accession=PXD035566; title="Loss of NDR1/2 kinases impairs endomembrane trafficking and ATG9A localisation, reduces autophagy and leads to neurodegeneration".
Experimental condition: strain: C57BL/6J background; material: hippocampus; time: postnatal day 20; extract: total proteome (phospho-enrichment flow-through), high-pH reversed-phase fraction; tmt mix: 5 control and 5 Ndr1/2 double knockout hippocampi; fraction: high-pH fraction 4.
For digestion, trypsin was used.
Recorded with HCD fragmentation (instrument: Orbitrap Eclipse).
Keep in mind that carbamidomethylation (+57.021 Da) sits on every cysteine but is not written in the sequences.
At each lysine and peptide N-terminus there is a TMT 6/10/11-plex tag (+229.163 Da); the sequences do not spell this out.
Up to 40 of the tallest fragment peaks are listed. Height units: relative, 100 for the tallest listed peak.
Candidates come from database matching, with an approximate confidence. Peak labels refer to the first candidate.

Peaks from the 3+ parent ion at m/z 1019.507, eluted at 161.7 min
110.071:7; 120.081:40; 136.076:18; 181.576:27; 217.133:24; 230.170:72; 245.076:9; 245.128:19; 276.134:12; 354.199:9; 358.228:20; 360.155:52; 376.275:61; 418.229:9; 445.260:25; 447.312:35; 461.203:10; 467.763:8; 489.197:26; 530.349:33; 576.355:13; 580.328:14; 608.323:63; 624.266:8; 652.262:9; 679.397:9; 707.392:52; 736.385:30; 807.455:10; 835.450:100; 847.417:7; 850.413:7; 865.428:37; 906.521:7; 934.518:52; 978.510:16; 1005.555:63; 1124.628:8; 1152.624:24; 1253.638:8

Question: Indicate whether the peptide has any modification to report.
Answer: No.

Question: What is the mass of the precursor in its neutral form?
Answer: 3055.499 Da, which is the difference m/z − 1.00728 multiplied by 3.

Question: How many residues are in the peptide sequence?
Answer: Peptide length = 21 residues.

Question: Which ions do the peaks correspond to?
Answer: 120.081 Imm-F, 136.076 Imm-Y, 217.133 FP-CO internal, 230.170 cleaved tag, 245.076 DE internal, 245.128 FP internal, 276.134 FQ internal, 358.228 b1, 360.155 PFD internal, 376.275 y1, 445.260 b2, 447.312 y2, 489.197 PFDE internal, 576.355 y3, 580.328 a3, 608.323 b3, 652.262 PFDEY internal, 679.397 a4, 707.392 b4, 736.385 y4, 807.455 a5, 835.450 b5, 847.417 y5-H2O, 865.428 y5, 906.521 a6, 934.518 b6, 978.510 y6, 1005.555 b7, 1124.628 a8, 1152.624 b8, 1253.638 y8

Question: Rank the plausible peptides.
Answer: QSYVQVAFPFDEYFQIECEAK
How sure: high, 99%